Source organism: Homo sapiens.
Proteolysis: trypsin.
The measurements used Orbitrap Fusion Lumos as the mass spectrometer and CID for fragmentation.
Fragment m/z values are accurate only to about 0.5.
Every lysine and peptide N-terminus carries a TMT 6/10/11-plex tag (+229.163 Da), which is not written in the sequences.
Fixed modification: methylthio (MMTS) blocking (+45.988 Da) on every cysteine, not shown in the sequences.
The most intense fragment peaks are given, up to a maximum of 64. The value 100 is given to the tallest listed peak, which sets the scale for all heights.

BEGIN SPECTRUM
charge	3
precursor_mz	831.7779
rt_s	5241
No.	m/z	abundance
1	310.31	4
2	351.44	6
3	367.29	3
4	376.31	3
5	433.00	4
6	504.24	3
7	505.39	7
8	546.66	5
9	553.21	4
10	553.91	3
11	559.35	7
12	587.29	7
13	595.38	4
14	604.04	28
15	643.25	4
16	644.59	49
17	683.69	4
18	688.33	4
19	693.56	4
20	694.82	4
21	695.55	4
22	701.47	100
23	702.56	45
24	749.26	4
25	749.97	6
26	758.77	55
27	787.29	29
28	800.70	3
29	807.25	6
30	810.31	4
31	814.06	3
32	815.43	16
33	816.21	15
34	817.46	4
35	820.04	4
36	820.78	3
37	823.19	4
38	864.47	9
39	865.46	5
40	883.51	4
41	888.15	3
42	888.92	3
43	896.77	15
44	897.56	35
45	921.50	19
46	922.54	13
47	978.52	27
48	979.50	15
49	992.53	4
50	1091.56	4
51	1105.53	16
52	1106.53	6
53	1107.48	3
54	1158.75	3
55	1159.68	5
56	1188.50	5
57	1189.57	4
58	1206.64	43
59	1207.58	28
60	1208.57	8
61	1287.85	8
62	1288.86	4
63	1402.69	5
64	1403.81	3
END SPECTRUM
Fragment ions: 376.31: y1 | 505.39: y2 | 701.47: y4 | 864.47: y5 | 921.50: y6 | 978.52: y7 | 1091.56: y8 | 1287.85: y10 | 644.59: y10++ | 694.82: y11++ | 992.53: b6 | 1105.53: b7 | 1206.64: b8 | 604.04: b8++ | 1402.69: b10 | 758.77: b11++ | 787.29: b12++ | 815.43: b13++ | 896.77: b14++ | 1188.50: b8-H2O | 702.56: y4 M+1 | 865.46: y5 M+1 | 922.54: y6 M+1 | 979.50: y7 M+1 | 1106.53: b7 M+1 | 1207.58: b8 M+1 | 1288.86: y10 M+1 | 1403.81: b10 M+1
Best hit: IQCEENLTPVIGGYPVEK
Confidence: 99%
Competing matches: none
Monoisotopic mass: 2492.3061 Da | Error: +2.3 ppm | Matched intensity: 74% | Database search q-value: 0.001 | Source protein: Cartilage-associated protein (CRTAP, O75718) | Taxon: Homo sapiens | Precursor neutral mass: 2492.312 Da | Order not fixed by the main ion series: I1-N6, P9-V10, P15-V16